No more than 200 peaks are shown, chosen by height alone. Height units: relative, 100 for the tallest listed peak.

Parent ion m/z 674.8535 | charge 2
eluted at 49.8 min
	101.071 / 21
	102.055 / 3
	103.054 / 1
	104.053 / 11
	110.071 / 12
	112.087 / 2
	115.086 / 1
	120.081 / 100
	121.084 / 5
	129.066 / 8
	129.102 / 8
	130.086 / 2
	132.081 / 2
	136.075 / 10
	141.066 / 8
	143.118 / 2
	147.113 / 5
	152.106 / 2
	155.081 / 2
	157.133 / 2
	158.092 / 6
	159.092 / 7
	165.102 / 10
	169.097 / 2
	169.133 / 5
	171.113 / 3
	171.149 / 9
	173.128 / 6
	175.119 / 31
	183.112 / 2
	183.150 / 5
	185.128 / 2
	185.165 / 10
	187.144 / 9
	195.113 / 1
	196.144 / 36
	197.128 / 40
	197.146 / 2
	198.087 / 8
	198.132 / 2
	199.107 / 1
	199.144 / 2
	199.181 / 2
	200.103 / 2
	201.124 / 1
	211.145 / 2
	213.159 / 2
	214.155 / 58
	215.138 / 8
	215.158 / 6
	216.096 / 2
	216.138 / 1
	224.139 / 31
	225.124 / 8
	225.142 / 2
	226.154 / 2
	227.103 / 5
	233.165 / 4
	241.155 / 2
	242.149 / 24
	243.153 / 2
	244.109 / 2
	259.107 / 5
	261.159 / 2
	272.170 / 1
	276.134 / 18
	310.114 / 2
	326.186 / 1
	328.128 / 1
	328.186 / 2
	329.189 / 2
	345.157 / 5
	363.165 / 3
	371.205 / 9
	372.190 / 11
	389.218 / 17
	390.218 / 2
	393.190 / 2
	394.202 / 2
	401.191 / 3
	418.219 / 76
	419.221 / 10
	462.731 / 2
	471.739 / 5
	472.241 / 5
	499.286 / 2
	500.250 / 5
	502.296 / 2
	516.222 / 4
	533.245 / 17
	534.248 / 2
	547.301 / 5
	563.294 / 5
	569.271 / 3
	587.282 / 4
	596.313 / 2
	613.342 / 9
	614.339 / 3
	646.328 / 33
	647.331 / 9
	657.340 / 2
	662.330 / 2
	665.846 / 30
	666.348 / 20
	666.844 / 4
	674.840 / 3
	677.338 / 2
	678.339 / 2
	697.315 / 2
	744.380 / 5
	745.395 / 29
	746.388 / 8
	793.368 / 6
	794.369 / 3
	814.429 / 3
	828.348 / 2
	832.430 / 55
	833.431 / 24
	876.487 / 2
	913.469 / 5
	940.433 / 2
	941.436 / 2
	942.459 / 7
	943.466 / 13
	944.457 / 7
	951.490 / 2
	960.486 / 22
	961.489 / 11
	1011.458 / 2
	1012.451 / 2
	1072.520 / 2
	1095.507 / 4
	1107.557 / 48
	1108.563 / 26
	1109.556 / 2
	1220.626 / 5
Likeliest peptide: QLFQSVLDGWR
ID confidence: 99%
Chemical formula: C62H93N17O17 | Theoretical neutral mass: 1347.6935 Da | Explained intensity: 70% | Bonds covered: 8 of 10 | Order not shown by the fragments: Q1-L2, G9-W10
What each peak is:
m/z 120.08: immonium F
m/z 418.22: y3
m/z 214.16: a2
m/z 832.43: y7
m/z 1107.56: y9
m/z 646.33: y5
m/z 175.12: y1
m/z 224.14: b2-H2O
m/z 665.85: prec-H2O^2
m/z 745.40: y6
m/z 1108.56: y9 iso1
m/z 833.43: y7 iso1
m/z 242.15: b2
m/z 960.49: y8
m/z 101.07: a1
m/z 666.35: prec-H2O^2 iso1
m/z 276.13: internal FQ
m/z 389.22: b3
m/z 533.25: y4
m/z 943.47: y8-NH3
m/z 961.49: y8 iso1
m/z 372.19: b3-NH3
m/z 419.22: y3 iso1
m/z 185.17: internal VL-CO
m/z 647.33: y5 iso1
m/z 371.21: b3-H2O
m/z 225.12: b2-NH3
m/z 198.09: internal QS-H2O
m/z 159.09: immonium W
m/z 158.09: y1-NH3
m/z 215.16: a2 iso1
m/z 121.08: immonium F iso1
m/z 913.47: b8-H2O
m/z 472.24: y8-H2O^2 iso1
m/z 471.74: y8-H2O^2
m/z 500.25: b4-NH3
m/z 345.16: internal FQS-H2O
m/z 587.28: b5-NH3
m/z 233.17: internal LF-CO
m/z 666.84: prec-H2O^2 iso2
m/z 516.22: y4-NH3
m/z 363.17: internal FQS
m/z 401.19: y3-NH3
m/z 213.16: internal VL
m/z 216.10: internal QS
m/z 534.25: y4 iso1
m/z 244.11: internal GW
m/z 243.15: b2 iso1
m/z 225.14: b2-H2O iso1
m/z 112.09: immonium R-NH3
m/z 261.16: internal LF
m/z 390.22: b3 iso1
m/z 328.19: internal VLD
Probably mixed in: VVGDHMGMLATVMNGLAM[Oxidation]R (3+), giving b2 199.14, y3 393.19, y5 563.29, y6 677.34, b9 940.43

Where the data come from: Protease for the digest: trypsin. Data acquired on Q Exactive.